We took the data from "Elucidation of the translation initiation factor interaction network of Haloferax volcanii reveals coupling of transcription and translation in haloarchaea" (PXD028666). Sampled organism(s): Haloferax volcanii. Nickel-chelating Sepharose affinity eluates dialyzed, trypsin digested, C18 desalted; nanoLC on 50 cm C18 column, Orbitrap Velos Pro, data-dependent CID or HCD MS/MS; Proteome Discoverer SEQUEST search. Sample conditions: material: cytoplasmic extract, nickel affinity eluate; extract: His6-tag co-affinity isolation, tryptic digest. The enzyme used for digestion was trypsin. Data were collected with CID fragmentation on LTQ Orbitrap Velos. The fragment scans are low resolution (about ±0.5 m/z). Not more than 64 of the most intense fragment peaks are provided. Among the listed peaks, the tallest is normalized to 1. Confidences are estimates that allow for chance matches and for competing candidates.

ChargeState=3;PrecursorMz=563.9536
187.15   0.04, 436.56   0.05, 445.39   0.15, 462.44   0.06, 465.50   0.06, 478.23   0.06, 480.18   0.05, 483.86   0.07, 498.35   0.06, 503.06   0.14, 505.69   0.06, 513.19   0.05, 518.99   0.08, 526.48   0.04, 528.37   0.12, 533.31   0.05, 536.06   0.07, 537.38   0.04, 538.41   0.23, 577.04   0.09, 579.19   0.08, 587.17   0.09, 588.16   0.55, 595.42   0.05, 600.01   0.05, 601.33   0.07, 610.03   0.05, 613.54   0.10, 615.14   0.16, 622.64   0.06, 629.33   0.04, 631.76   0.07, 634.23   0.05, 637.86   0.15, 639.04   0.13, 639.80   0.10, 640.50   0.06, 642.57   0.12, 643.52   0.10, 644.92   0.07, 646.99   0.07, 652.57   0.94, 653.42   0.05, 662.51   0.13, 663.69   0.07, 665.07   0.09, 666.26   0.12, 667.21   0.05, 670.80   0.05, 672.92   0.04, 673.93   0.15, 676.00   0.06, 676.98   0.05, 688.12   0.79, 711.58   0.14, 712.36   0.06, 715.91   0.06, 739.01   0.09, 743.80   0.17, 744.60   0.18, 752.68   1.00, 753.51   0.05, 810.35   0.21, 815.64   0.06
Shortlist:
- ADEAEVADVKTVWTR (high, 99%)
Mods: none; Theoretical neutral mass: 1688.8370 Da; Explained intensity: 52%; Cleavages seen: 9 of 14; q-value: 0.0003; Protein match: Zinc finger protein (JK351_07170, A0A8T5C085); Organism: Haloferax volcanii; Order taken from the database: V9-K10, T11-R15
Fragment assignments:
| m/z | ion |
|---|---|
| 187.15 | b2 |
| 445.39 | y7^2 |
| 503.06 | y8^2 |
| 538.41 | y9^2 |
| 588.16 | y10^2 |
| 615.14 | b6 or b12^2 |
| 652.57 | y11^2 |
| 662.51 | y5 |
| 663.69 | y5+i |
| 688.12 | y12^2 |
| 752.68 | y13^2 |
| 810.35 | y14^2 |